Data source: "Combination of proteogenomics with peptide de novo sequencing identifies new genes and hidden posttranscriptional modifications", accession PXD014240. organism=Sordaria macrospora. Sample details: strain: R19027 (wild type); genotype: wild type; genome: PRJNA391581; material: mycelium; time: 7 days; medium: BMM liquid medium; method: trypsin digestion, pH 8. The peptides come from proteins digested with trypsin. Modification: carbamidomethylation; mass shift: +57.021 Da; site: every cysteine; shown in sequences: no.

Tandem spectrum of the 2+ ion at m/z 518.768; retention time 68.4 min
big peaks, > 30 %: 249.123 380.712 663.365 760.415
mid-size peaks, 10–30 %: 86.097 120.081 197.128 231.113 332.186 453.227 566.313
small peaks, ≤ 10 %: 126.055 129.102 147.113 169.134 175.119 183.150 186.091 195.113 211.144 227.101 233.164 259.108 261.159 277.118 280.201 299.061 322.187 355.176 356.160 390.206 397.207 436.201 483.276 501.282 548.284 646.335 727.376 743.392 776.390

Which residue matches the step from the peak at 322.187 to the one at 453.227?
It works out to 131.040, which fits methionine (M) (residue mass 131.040).

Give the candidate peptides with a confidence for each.
EFPPIMFR
ID confidence: very high, 99%

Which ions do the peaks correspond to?
663.37 [y5], 760.42 [y6], 380.71 [y6++], 249.12 [a2], 453.23 [y3], 120.08 [imm. F], 332.19 [y5++], 566.31 [y4], 86.10 [imm. L/I], 277.12 [b2], 322.19 [y2], 183.15 [PI-CO internal], 175.12 [y1], 646.34 [y5-NH3], 259.11 [b2-H2O], 211.14 [PI internal], 356.16 [b3-H2O], 743.39 [y6-NH3], 195.11 [PP internal], 436.20 [y3-NH3]

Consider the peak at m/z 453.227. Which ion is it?
The signal at m/z 453.227 corresponds to y3, namely the last 3 residues (MFR), charge 1+.